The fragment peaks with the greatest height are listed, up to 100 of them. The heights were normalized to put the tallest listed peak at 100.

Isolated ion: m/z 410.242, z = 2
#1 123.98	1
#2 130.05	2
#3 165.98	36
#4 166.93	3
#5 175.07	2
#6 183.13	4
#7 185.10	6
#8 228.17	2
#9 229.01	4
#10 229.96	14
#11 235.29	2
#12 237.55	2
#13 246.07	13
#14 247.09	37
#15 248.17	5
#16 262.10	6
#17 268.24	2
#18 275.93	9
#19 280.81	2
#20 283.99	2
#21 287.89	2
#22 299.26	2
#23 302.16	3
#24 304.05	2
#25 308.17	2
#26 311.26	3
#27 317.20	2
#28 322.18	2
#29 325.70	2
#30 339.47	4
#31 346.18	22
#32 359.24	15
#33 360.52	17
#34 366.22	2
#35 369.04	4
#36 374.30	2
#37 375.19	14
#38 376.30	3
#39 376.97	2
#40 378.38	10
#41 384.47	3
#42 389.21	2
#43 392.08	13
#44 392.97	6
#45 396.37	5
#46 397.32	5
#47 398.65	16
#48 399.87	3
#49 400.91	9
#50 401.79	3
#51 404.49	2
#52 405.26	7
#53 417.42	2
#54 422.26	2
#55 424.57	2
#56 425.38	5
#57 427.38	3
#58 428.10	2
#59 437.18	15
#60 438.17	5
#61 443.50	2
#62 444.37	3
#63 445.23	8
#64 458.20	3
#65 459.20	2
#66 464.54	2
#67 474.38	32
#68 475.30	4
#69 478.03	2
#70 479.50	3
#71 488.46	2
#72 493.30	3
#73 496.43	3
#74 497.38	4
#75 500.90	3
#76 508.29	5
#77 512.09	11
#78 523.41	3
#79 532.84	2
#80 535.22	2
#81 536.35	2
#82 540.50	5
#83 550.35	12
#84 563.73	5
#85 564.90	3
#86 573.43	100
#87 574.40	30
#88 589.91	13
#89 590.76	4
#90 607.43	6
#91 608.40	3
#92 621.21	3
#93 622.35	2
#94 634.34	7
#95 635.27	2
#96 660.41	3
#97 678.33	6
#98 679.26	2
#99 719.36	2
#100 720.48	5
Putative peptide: VM[+15.9949]VVLSR
Match confidence: 0.99
Formula: C35H66N10O10S
Calculated mass: 818.4684 Da
Bonds covered: 6 of 6
Neutral mass: 818.469 Da
Residues the ladder does not order: none
Peak identities:
175.07 → y1
262.10 → y2
375.19 → y3
474.38 → y4
573.43 → y5
720.48 → y6
247.09 → b2
346.18 → b3
445.23 → b4
376.30 → y3 isotope
475.30 → y4 isotope
574.40 → y5 isotope

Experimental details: The sample under study is from Cutibacterium granulosum DSM 20700. Proteins were proteolysed with trypsin. Data were collected with CID fragmentation on Orbitrap Fusion Lumos. The fragment scans are low resolution (about ±0.5 m/z).